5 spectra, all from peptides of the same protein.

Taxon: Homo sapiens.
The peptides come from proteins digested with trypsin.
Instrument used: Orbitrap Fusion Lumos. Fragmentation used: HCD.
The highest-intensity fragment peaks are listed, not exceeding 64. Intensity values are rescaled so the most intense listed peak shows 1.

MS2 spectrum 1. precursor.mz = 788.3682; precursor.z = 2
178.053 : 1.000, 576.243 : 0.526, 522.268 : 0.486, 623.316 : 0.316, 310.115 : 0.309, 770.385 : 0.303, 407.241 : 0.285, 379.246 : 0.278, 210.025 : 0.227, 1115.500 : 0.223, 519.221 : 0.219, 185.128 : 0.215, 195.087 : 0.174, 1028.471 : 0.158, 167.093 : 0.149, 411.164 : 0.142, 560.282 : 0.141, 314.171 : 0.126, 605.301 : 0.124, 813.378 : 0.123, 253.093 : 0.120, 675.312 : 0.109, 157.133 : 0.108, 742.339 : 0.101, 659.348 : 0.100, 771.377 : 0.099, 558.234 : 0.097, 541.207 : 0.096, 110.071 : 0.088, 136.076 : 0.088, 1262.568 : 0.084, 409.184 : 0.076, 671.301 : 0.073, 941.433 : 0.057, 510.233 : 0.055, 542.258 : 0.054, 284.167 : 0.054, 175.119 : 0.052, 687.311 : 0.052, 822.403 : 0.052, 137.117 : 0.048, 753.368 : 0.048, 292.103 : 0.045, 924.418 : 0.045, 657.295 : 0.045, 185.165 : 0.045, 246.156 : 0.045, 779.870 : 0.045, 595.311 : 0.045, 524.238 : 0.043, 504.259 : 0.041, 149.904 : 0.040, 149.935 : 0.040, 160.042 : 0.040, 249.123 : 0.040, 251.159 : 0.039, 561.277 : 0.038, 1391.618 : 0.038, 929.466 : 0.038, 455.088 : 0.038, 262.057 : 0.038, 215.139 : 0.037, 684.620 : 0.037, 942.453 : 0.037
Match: LAEFSSQAAEEEEK[+8.0142]
Confidence: 0.99
Annotated peaks: y10 at 1115.500, b2 at 185.128, y9 at 1028.471, b3 at 314.171, y7 at 813.378, a2 at 157.133, y6 at 742.339, y11 at 1262.568, y5 at 671.301, y8 at 941.433, y4 at 542.258, y2 at 284.167, y12-H2O^2 at 687.311, y1-H2O at 137.117, y8-NH3 at 924.418, y4-H2O at 524.238, y12 at 1391.618

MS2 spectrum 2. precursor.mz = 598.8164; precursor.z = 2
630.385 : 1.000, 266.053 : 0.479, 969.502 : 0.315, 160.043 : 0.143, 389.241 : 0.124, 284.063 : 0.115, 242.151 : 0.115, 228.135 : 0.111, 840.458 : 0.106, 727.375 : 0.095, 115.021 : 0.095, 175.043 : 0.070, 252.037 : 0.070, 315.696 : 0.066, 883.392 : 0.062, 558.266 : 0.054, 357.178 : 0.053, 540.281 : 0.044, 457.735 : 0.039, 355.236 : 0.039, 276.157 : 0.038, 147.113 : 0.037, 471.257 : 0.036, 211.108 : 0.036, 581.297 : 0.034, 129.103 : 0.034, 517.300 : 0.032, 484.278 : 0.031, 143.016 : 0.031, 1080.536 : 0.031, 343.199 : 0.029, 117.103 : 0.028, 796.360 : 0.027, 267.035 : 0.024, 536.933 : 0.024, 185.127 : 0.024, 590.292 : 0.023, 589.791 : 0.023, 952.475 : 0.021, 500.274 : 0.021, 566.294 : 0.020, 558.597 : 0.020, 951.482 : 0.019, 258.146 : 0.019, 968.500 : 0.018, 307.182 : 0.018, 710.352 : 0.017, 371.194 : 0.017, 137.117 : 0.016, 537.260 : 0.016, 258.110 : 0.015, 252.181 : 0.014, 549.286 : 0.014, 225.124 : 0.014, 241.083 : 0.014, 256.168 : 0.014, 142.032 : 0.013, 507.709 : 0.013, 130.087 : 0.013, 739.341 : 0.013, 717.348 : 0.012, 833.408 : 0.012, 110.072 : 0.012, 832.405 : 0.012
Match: VQELQQQSAR[+10.0083]
Confidence: 0.99
Annotated peaks: y8 at 969.502, b2 at 228.135, y7 at 840.458, y6 at 727.375, b3 at 357.178, y9-H2O^2 at 540.281, y4 at 471.257, b2-NH3 at 211.108, b5-NH3 at 581.297, y9-NH3 at 1080.536, y3 at 343.199, y1 at 185.127, y8-NH3 at 952.475, y6-NH3 at 710.352, int QEL at 371.194, y9^2 at 549.286, y2 at 256.168

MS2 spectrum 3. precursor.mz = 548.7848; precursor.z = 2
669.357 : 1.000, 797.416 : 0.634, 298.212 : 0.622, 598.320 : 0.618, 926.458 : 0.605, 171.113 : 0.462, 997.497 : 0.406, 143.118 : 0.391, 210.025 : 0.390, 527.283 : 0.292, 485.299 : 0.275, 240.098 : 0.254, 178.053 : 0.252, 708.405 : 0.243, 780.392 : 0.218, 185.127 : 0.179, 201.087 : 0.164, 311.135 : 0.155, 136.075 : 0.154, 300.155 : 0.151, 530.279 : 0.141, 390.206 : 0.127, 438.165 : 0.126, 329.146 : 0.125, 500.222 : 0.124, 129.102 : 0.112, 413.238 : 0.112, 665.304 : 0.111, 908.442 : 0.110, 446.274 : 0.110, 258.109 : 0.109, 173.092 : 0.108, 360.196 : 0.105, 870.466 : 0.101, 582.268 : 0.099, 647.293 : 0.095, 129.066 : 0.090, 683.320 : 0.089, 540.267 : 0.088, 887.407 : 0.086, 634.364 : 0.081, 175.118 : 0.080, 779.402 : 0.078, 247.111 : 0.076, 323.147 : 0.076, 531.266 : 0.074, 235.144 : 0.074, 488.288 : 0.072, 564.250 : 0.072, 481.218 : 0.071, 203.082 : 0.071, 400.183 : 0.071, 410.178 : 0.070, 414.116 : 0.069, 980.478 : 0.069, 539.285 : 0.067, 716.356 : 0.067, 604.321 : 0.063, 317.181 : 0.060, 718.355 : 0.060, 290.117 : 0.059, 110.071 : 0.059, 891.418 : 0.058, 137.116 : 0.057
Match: VAEQAANDLR[+10.0083]
Confidence: 0.99
Annotated peaks: y6 at 669.357, y7 at 797.416, y2 at 298.212, y5 at 598.320, y8 at 926.458, b2 at 171.113, y9 at 997.497, a2 at 143.118, y4 at 527.283, int EQ-H2O at 240.098, y7-NH3 at 780.392, y1 at 185.127, int AE at 201.087, int AEQ-H2O at 311.135, b3 at 300.155, y7-H2O^2 at 390.206, int AEQ at 329.146, y3 at 413.238, y8-H2O at 908.442, int EQ at 258.109, int AE-CO at 173.092, precursor-NH3^2 at 540.267, y7-H2O at 779.402, int AEQA at 400.183

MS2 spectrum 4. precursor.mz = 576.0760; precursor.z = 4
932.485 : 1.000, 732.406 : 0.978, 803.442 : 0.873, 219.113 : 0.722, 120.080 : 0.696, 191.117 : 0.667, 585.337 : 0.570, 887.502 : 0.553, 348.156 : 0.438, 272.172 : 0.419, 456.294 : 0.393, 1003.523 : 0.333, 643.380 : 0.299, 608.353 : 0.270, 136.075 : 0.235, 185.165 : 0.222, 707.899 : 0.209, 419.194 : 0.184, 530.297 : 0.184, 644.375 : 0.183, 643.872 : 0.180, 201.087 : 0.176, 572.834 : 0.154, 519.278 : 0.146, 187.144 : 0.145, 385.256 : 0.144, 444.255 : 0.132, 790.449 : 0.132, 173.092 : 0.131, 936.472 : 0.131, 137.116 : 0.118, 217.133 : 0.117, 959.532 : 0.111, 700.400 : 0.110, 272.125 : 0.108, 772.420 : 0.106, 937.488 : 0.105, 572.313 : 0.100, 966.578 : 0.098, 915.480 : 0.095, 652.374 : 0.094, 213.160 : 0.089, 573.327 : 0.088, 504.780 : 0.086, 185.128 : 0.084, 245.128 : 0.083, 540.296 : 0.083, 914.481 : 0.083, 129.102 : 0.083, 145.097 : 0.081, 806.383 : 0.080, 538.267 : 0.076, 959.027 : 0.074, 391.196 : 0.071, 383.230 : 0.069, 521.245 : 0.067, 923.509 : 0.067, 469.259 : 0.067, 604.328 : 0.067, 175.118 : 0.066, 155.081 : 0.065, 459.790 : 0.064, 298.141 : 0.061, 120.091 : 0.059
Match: K[+8.0142]APPR[+10.0083]PGPVPEAAQPFLFTPR[+10.0083]
Confidence: 0.99
Annotated peaks: imm(F) at 120.080, y7 at 887.502, y5 at 643.380, b12^2 at 608.353, b14^2 at 707.899, y4 at 530.297, b13^2 iso1 at 644.375, b13^2 at 643.872, b11^2 at 572.834, y7^2 at 444.255, y6 at 790.449, int EAA at 272.125, y1 at 185.128, y3 at 383.230, b9^2 at 459.790, int PEA at 298.141

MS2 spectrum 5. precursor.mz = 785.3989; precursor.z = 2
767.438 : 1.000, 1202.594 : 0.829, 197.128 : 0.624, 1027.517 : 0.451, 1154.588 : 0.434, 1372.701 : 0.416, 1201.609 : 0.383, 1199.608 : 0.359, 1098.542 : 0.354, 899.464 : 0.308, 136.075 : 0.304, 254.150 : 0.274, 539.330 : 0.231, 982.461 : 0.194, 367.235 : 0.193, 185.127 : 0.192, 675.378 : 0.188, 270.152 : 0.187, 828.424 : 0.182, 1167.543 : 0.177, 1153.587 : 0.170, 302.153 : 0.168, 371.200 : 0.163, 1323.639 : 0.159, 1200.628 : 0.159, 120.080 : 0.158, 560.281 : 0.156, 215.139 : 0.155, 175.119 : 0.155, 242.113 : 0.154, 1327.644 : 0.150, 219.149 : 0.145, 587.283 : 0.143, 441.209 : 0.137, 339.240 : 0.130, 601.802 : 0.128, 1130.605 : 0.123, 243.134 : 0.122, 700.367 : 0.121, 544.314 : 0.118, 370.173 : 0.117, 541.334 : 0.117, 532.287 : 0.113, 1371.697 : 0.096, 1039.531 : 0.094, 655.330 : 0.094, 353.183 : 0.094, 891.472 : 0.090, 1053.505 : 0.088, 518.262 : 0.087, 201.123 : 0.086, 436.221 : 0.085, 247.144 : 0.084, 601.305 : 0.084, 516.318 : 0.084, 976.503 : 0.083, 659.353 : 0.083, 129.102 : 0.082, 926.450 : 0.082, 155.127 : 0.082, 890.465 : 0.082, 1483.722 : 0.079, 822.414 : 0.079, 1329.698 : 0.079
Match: ELQTAQAQLSEWR[+10.0083]
Confidence: 0.99
Annotated peaks: y8 at 1027.517, b11 at 1199.608, y9 at 1098.542, y7 at 899.464, y1 at 185.127, y6 at 828.424, y2 at 371.200, a2 at 215.139, y11 at 1327.644, y4 at 587.283, b2 at 243.134, y5 at 700.367, y11-H2O^2 at 655.330, b3-H2O at 353.183, b10-NH3 at 1053.505

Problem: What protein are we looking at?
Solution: Myosin-14 (MYH14, Q7Z406).